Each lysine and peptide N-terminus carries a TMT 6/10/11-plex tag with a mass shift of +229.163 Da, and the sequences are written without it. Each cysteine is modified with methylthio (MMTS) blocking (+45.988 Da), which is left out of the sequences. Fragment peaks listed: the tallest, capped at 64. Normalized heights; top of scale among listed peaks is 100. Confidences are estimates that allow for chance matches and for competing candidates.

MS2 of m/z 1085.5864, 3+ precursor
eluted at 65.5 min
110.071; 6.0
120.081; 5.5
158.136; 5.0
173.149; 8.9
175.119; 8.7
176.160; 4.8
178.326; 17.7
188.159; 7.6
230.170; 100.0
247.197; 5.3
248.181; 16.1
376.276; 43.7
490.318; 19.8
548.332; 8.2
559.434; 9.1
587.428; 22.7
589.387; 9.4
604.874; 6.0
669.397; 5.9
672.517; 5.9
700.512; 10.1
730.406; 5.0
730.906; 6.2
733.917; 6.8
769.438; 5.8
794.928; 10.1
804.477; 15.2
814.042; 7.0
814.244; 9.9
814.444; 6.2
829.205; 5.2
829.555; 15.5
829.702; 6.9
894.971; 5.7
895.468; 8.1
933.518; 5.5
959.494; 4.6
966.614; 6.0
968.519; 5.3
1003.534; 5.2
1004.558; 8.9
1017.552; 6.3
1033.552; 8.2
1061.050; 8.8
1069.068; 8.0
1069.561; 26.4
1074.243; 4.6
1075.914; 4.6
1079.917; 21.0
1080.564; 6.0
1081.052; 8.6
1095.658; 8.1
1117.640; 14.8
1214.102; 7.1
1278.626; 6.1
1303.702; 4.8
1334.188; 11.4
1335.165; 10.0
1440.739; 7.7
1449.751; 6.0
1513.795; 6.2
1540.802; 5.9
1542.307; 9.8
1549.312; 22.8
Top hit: KIQ[Deamidated]HELEEAEERADIAESQVNK
ID confidence: 50%
Close rivals: KLQ[Deamidated]HELEEAEERADIAESQVNK [50%]
Leucine and isoleucine cannot be told apart here.
Ions assigned for the leading candidate: 110.071 H immonium, 230.170 intact tag, 376.276 y1, 490.318 y2, 548.332 b5++, 559.434 a1, 587.428 b1, 589.387 y3, 604.874 b6++, 669.397 b7++, 672.517 a2, 700.512 b2, 730.406 y11++, 730.906 y11++ isotope, 733.917 b8++, 769.438 b9++, 794.928 y12++, 804.477 y5, 829.555 b3, 894.971 y14++, 895.468 y14++ isotope, 933.518 y6, 959.494 y15++, 966.614 b4, 1003.534 b13-NH3++, 1004.558 y7, 1061.050 b14-NH3++, 1069.561 b14++, 1079.917 p-NH3+++, 1095.658 b5, 1117.640 y8, 1303.702 y10

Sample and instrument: Sampled organism(s): Mus musculus. Sample conditions: strain: C57BL/6J; material: quadriceps muscle; extract: TiO2 phosphopeptide enrichment (acetyl-lysine flow-through); sex: male; mixed groups: young, aged, aged + Corylin, pooled reference. Cleaved with trypsin. Source instrument: Orbitrap Fusion Lumos.